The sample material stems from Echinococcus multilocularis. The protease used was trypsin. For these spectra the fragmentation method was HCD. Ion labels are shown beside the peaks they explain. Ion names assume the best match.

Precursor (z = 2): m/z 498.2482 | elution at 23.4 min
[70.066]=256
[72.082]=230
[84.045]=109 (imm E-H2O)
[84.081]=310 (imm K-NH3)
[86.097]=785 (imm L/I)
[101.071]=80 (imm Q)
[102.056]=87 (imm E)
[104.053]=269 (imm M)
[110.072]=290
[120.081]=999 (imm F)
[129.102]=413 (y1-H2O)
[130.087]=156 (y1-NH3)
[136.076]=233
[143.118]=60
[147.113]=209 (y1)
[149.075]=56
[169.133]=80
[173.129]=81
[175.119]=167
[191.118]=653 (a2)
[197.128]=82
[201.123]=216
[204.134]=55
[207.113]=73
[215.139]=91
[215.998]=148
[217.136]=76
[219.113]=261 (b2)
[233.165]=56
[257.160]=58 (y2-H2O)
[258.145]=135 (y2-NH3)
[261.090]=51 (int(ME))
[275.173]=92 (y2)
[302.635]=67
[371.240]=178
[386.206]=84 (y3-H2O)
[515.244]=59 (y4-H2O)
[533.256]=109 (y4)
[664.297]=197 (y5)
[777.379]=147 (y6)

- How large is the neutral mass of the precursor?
  994.482 Da, i.e. (m/z − 1.00728) × 2.

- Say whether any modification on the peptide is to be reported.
  No, nothing to report.

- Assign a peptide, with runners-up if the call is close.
  AFLMEEQK
Confidence in the match: 99%

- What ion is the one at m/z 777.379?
  The peak at m/z 777.379 is assigned to y6, which represents the last 6 residues (LMEEQK), charge 1+.

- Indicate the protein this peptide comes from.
  Large ribosomal subunit protein eL34 (A0A068Y3E3), residues 91 to 98.

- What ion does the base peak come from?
  The ion at m/z 120.081 is imm F, corresponding to the immonium ion of phenylalanine.